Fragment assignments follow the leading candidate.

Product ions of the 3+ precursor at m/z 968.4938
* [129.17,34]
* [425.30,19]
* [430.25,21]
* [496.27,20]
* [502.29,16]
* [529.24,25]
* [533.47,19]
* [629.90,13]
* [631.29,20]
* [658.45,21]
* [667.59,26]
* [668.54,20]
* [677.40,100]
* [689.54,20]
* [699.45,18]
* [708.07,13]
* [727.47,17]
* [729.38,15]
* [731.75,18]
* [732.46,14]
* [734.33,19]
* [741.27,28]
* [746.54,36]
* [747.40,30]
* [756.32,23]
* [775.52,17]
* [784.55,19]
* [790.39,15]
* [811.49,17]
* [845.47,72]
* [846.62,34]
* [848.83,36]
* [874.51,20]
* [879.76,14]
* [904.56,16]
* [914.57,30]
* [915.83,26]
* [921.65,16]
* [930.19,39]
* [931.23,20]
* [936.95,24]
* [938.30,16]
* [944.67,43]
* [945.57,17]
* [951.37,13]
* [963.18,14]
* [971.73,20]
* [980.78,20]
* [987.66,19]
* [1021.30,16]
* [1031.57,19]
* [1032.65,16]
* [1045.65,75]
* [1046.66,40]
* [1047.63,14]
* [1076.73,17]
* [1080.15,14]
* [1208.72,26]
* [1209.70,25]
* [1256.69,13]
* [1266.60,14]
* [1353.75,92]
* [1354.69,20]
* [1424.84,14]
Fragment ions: 502.29 [y5], 631.29 [y6], 746.54 [y7], 845.47 [y8], 944.67 [y9], 1045.65 [y10], 1208.72 [y11], 533.47 [b5], 727.47 [b6], 874.51 [b7], 987.66 [b8], 667.59 [b12++], 741.27 [b13++], 784.55 [b14++], 848.83 [b15++], 930.19 [b16++], 980.78 [b17++], 129.17 [y1-H2O], 729.38 [y7-NH3], 775.52 [b14-H2O++], 971.73 [b17-H2O++], 1021.30 [b18-H2O++], 699.45 [a6], 846.62 [y8 13C], 945.57 [y9 13C], 1046.66 [y10 13C]
Rank 1: GKPIHH[Carbamidomethyl]FLGTSTFSQYTVVDENAVAK
Certainty: possible
Could also be: GK[Carbamidomethyl]PIHHFLGTSTFSQYTVVDENAVAK (unlikely); GKPIH[Carbamidomethyl]HFLGTSTFSQYTVVDENAVAK (unlikely)
Taxon: Homo sapiens; Measured neutral mass: 2902.460 Da

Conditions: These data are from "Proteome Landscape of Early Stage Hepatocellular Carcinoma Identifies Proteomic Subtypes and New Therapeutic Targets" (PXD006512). Organism(s): Homo sapiens. The protease used was trypsin. How were the spectra acquired? On Orbitrap Fusion, using HCD. Fragment masses are of low resolution, good to about 0.5 m/z.